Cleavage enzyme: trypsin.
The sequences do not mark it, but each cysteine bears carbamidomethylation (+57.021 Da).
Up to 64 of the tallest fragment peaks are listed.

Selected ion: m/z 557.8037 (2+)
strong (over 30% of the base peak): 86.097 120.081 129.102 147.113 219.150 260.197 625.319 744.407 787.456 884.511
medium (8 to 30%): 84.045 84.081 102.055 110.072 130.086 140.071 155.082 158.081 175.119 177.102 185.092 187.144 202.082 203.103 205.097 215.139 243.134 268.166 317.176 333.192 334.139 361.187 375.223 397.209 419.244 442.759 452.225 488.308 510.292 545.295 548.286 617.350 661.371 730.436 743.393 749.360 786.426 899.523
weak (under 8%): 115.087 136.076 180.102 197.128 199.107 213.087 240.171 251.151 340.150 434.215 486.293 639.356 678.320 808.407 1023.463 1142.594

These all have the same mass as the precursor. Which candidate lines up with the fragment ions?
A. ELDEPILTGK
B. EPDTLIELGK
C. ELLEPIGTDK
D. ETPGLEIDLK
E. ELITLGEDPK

D

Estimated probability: 99%
Matched peaks:
- 86.10: Imm-L/I
- 787.46: y7
- 129.10: y1-H2O
- 260.20: y2
- 625.32: PGLEID internal
- 884.51: y8
- 147.11: y1
- 84.08: Imm-K-NH3
- 397.21: PGLE internal
- 102.06: a1
- 617.35: y5
- 84.05: Imm-E-H2O
- 203.10: a2
- 488.31: y4
- 442.76: y8^2
- 730.44: y6
- 130.09: y1-NH3
- 510.29: PGLEI internal
- 268.17: PGL internal
- 375.22: y3
- 213.09: b2-H2O
Probable co-eluting peptide: IHSNPEAIM(ox)LELMR [z=3] - y1 175.12, b2 251.15, y3 419.24, b4 452.23, y4 548.29, y5 661.37, b6 678.32, b7 749.36, y6 808.41